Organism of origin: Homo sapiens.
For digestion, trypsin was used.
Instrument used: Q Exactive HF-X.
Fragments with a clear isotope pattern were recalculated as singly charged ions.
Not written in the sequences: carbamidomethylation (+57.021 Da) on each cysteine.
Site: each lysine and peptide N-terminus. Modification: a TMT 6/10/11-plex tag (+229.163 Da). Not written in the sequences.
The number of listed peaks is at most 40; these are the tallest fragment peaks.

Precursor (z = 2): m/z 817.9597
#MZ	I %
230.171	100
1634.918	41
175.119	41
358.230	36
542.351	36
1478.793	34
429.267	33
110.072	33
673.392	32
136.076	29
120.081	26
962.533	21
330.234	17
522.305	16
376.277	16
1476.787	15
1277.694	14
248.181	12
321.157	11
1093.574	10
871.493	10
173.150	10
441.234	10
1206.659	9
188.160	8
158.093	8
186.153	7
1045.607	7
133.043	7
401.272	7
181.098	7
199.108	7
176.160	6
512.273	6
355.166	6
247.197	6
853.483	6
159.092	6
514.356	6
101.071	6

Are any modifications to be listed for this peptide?
No, there is none to report.

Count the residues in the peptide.
Number of residues: 12.

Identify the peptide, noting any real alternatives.
QALMPTLEALYR (very strong, 99%)

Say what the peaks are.
175.119 y1 | 522.305 y4 | 962.533 y8 | 1093.574 y9 | 1206.659 y10 | 1277.694 y11 | 358.230 b1 | 429.267 b2 | 542.351 b3 | 673.392 b4 | 871.493 b6 | 158.093 y1-NH3 | 321.157 y2-NH3 | 853.483 b6-H2O | 330.234 a1 | 401.272 a2 | 514.356 a3 | 1634.918 p | 181.098 internal PT-H2O | 199.108 internal PT | 441.234 internal PTLE | 512.273 internal PTLEA | 101.071 imm Q | 136.076 imm Y | 230.171 whole tag

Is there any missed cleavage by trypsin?
No site was missed.